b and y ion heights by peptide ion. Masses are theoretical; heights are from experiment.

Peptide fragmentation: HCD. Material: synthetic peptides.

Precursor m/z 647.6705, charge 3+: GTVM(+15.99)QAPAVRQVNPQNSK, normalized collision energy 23
add_peak(147.1128, 1) "y1"
add_peak(159.0764, 3) "b2"
add_peak(258.1448, 3) "b3"
add_peak(348.1878, 1) "y3"
add_peak(405.1802, 14) "b4"
add_peak(514.2713, 1) "b10²⁺"
add_peak(533.2388, 7) "b5"
add_peak(535.7887, 6) "y9²⁺"
add_peak(573.2991, 6) "y5"
add_peak(578.3006, 2) "b11²⁺"
add_peak(585.3229, 1) "y10²⁺"
add_peak(604.2759, 17) "b6"
add_peak(620.8415, 2) "y11²⁺"
add_peak(627.8348, 5) "b12²⁺"
add_peak(669.3679, 100) "y12²⁺"
add_peak(684.8563, 2) "b13²⁺"
add_peak(687.3420, 7) "y6"
add_peak(704.8864, 61) "y13²⁺"
add_peak(768.9157, 74) "y14²⁺"
add_peak(842.4334, 75) "y15²⁺"
add_peak(871.4342, 1) "b9"
add_peak(891.9676, 12) "y16²⁺"

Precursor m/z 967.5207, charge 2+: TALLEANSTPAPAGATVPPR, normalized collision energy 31
add_peak(173.0921, 9) "b2"
add_peak(175.1190, 4) "y1"
add_peak(272.1717, 2) "y2"
add_peak(286.1761, 19) "b3"
add_peak(369.2245, 38) "y3"
add_peak(399.2602, 5) "b4"
add_peak(468.2929, 3) "y4"
add_peak(517.2931, 1) "y11²⁺"
add_peak(528.3028, 5) "b5"
add_peak(569.3406, 3) "y5"
add_peak(599.3399, 3) "b6"
add_peak(640.3777, 1) "y6"
add_peak(668.3544, 1) "y14²⁺"
add_peak(697.3992, 4) "y7"
add_peak(713.3828, 2) "b7"
add_peak(768.4363, 1) "y8"
add_peak(800.4149, 2) "b8"
add_peak(865.4890, 19) "y9"
add_peak(936.5261, 3) "y10"
add_peak(1033.5789, 100) "y11"
add_peak(1134.6266, 17) "y12"
add_peak(1221.6586, 19) "y13"
add_peak(1335.7015, 22) "y14"
add_peak(1406.7386, 21) "y15"
add_peak(1535.7812, 13) "y16"
add_peak(1648.8654, 2) "y17"

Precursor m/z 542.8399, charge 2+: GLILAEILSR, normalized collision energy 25
add_peak(171.1128, 15) "b2"
add_peak(175.1190, 4) "y1"
add_peak(262.1510, 20) "y2"
add_peak(284.1969, 69) "b3"
add_peak(309.1845, 1) "y5²⁺"
add_peak(344.7030, 1) "y6²⁺"
add_peak(375.2350, 13) "y3"
add_peak(397.2809, 15) "b4"
add_peak(401.2451, 5) "y7²⁺"
add_peak(457.7871, 19) "y8²⁺"
add_peak(468.3181, 9) "b5"
add_peak(488.3191, 16) "y4"
add_peak(514.3292, 1) "y9²⁺"
add_peak(597.3607, 7) "b6"
add_peak(617.3617, 42) "y5"
add_peak(688.3988, 100) "y6"
add_peak(710.4447, 7) "b7"
add_peak(801.4828, 81) "y7"
add_peak(823.5287, 2) "b8"
add_peak(910.5608, 1) "b9"
add_peak(914.5670, 13) "y8"

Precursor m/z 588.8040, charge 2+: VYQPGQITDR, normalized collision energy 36
add_peak(175.1190, 24) "y1"
add_peak(263.1390, 15) "b2"
add_peak(290.1459, 3) "y2"
add_peak(345.1825, 1) "y6²⁺"
add_peak(391.1936, 15) "y3"
add_peak(391.1976, 15) "b3"
add_peak(393.7089, 6) "y7²⁺"
add_peak(488.2504, 1) "b4"
add_peak(504.2776, 10) "y4"
add_peak(632.3362, 2) "y5"
add_peak(673.3304, 1) "b6"
add_peak(689.3577, 13) "y6"
add_peak(786.4105, 100) "y7"
add_peak(786.4145, 100) "b7"
add_peak(914.4690, 7) "y8"
add_peak(1077.5323, 1) "y9"

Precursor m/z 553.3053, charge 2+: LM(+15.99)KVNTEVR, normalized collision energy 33
add_peak(175.1190, 23) "y1"
add_peak(261.1267, 36) "b2"
add_peak(274.1874, 30) "y2"
add_peak(389.2217, 6) "b3"
add_peak(423.2456, 44) "y7²⁺"
add_peak(488.2901, 6) "b4"
add_peak(496.7633, 53) "y8²⁺"
add_peak(504.2776, 11) "y4"
add_peak(618.3206, 58) "y5"
add_peak(717.3890, 71) "y6"
add_peak(845.4839, 100) "y7"
add_peak(992.5193, 7) "y8"

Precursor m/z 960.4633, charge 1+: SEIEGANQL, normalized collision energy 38
add_peak(132.1019, 3) "y1"
add_peak(217.0819, 100) "b2"
add_peak(260.1605, 6) "y2"
add_peak(330.1660, 19) "b3"
add_peak(374.2034, 4) "y3"
add_peak(459.2086, 4) "b4"
add_peak(516.2300, 3) "b5"
add_peak(587.2672, 5) "b6"

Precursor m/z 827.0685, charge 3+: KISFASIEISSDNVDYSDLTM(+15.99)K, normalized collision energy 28
add_peak(147.1128, 6) "y1"
add_peak(242.1863, 4) "b2"
add_peak(294.1482, 14) "y2"
add_peak(312.1571, 3) "y5²⁺"
add_peak(329.2183, 4) "b3"
add_peak(395.1959, 21) "y3"
add_peak(437.2048, 3) "y7²⁺"
add_peak(438.7449, 7) "b8²⁺"
add_peak(476.2867, 4) "b4"
add_peak(495.2870, 4) "b9²⁺"
add_peak(508.2799, 11) "y4"
add_peak(538.8030, 8) "b10²⁺"
add_peak(544.2524, 3) "y9²⁺"
add_peak(547.3239, 12) "b5"
add_peak(623.3069, 17) "y5"
add_peak(634.3559, 11) "b6"
add_peak(639.8325, 5) "b12²⁺"
add_peak(696.8539, 9) "b13²⁺"
add_peak(710.3389, 38) "y6"
add_peak(746.3881, 18) "b14²⁺"
add_peak(747.4399, 28) "b7"
add_peak(802.3615, 2) "y14²⁺"
add_peak(873.4022, 37) "y7"
add_peak(876.4825, 53) "b8"
add_peak(885.4332, 2) "b16²⁺"
add_peak(988.4292, 100) "y8"
add_peak(1076.5986, 12) "b10"
add_peak(1087.4976, 13) "y9"
add_peak(1201.5405, 7) "y10"
add_peak(1278.6576, 10) "b12"
add_peak(1316.5675, 5) "y11"
add_peak(1392.7006, 12) "b13"
add_peak(1403.5995, 7) "y12"
add_peak(1490.6315, 8) "y13"

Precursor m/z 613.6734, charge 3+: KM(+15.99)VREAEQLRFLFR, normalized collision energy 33
add_peak(175.1190, 100) "y1"
add_peak(276.1376, 4) "b2"
add_peak(322.1874, 8) "y2"
add_peak(369.7241, 3) "y5²⁺"
add_peak(426.2661, 5) "y6²⁺"
add_peak(435.2714, 9) "y3"
add_peak(490.2954, 40) "y7²⁺"
add_peak(494.7477, 6) "b8²⁺"
add_peak(582.3398, 22) "y4"
add_peak(590.3353, 32) "y9²⁺"
add_peak(629.3403, 6) "b10²⁺"
add_peak(654.8566, 18) "y10²⁺"
add_peak(660.3497, 5) "b5"
add_peak(702.8745, 5) "b11²⁺"
add_peak(759.4165, 6) "b12²⁺"
add_peak(832.9507, 8) "b13²⁺"
add_peak(860.4294, 8) "b7"